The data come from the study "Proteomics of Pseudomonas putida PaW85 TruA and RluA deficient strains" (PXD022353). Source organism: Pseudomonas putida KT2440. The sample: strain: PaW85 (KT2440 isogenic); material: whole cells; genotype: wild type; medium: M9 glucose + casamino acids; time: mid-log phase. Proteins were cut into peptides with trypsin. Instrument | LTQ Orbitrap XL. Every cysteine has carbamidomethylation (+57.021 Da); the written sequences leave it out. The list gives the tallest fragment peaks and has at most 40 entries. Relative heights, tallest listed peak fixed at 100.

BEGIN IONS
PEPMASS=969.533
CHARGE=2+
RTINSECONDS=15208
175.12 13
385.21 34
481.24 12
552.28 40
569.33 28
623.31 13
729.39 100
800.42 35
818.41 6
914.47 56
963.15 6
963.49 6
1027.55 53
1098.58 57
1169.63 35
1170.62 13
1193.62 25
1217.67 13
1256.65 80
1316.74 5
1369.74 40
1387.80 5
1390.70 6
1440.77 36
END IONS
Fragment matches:
| m/z | ion |
|---|---|
| 175.12 | y1 |
| 385.21 | b4 |
| 569.33 | b6 |
| 729.39 | y6 |
| 800.42 | y7 |
| 914.47 | y8 |
| 1027.55 | y9 |
| 1098.58 | y10 |
| 1169.63 | y11 |
| 1256.65 | y12 |
| 1369.74 | y13 |
| 1440.77 | y14 |
Top candidate: DVLGLALSAALNAPIEQSR
Match confidence: high, 99%
Alternatives: none found
Modifications: none; Backbone bonds with an ion: 11 of 18; Taxon: Pseudomonas putida; Neutral mass: 1937.051 Da